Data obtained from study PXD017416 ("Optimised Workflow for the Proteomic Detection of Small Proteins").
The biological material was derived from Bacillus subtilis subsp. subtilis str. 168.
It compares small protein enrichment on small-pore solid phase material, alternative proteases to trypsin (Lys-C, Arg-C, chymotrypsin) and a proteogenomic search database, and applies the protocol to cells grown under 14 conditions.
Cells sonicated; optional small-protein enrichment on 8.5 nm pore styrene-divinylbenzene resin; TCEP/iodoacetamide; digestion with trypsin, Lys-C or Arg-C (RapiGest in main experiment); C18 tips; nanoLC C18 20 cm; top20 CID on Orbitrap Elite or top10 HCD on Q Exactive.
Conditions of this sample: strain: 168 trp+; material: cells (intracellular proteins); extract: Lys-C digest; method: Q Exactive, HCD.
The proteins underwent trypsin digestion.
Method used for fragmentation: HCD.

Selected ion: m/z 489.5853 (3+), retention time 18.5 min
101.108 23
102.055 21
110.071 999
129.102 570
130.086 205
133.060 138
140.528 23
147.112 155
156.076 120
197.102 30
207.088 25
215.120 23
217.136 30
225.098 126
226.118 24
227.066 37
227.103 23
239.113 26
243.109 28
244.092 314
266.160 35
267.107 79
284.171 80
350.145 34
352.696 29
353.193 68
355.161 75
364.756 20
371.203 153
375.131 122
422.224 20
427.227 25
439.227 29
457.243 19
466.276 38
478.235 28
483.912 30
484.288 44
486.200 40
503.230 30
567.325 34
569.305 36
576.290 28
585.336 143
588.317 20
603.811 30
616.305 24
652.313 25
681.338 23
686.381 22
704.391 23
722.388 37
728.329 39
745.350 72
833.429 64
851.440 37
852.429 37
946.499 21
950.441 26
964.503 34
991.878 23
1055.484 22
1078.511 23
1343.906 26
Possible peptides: {"KDQMIEHTISHK": 0.99}
Modified residues: none
Calculated monoisotopic mass: 1465.7347 Da
Cleavages seen: 8 of 11
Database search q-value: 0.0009
Organism: Bacillus subtilis
Residues the ladder does not order: K1-M4
Fragment annotation:
110.071 → imm H
129.102 → y1-H2O
244.092 → int. DQ
130.086 → y1-NH3
147.112 → y1
371.203 → y3
585.336 → y5
225.098 → int. SH
375.131 → int. DQM
284.171 → y2
267.107 → int. EH
355.161 → b3-NH3
745.350 → b6
353.193 → y3-H2O
833.429 → y7-H2O
484.288 → y4
486.200 → b4-NH3
728.329 → b6-NH3
466.276 → y4-H2O
851.440 → y7
722.388 → y6
266.160 → y2-H2O
964.503 → y8
567.325 → y5-H2O
197.102 → int. SH-CO
603.811 → y10-NH3++
483.912 → precursor-NH3+++
503.230 → b4
439.227 → int. HTIS
352.696 → y6-H2O++
243.109 → b4-H2O++
239.113 → int. HT
652.313 → b11-NH3++
207.088 → int. SH-H2O
616.305 → b5
226.118 → b2-H2O
101.108 → a1
227.103 → b2-NH3
704.391 → y6-H2O
946.499 → y8-H2O
102.055 → imm E
588.317 → a5